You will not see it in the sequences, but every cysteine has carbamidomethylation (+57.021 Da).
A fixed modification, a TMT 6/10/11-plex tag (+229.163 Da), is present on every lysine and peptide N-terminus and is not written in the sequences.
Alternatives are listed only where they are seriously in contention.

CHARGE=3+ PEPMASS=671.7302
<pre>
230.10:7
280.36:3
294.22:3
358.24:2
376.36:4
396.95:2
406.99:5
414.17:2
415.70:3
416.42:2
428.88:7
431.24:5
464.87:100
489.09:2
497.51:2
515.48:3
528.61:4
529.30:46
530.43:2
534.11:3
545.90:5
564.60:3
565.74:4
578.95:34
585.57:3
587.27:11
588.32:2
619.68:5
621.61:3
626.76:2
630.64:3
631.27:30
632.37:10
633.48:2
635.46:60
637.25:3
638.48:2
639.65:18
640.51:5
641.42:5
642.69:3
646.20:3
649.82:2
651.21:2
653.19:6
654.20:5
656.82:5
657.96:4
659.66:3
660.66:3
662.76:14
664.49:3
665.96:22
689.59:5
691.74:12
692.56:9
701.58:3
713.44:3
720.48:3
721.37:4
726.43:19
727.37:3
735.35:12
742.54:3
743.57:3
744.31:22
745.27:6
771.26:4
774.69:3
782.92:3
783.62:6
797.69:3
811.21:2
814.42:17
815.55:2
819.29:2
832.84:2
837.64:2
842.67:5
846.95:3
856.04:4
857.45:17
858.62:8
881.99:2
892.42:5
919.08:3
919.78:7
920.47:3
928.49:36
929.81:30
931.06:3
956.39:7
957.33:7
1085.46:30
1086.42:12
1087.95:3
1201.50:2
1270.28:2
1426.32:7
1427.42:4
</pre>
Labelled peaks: 431.24 (y3), 631.27 (y5), 744.31 (y6), 857.45 (y7), 956.39 (y8), 1085.46 (y9), 587.27 (b1), 928.49 (b4), 464.87 (b4^2), 529.30 (b5^2), 578.95 (b6^2), 635.46 (b7^2), 691.74 (b8^2), 735.35 (b9^2), 856.04 (b11^2), 726.43 (b9-18^2), 665.96 (prec-18^3), 588.32 (b1 M+1), 632.37 (y5 M+1), 745.27 (y6 M+1), 858.62 (y7 M+1), 1086.42 (y9 M+1)
Rank 1: KPEDEVLISIQQR
Assignment confidence: almost certain
Mods: only the fixed ones
Molecular formula: C83[13C]8H155N21[15N]2O27
Mass error: +0.8 ppm
Cleavages seen: 9 of 12
Measured neutral mass: 2012.169 Da

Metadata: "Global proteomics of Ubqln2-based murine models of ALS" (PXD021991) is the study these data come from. The study's record names Homo sapiens and Mus musculus. Conditions of this sample: material: hippocampus; tmt channels: Ubqln2 knockout and wild type littermates mixed; method: TMT10-plex SPS-MS3, Orbitrap Fusion; fraction: 5. Protease for the digest: trypsin. Fragment ions were generated by CID. Fragment tolerance: 0.5 m/z.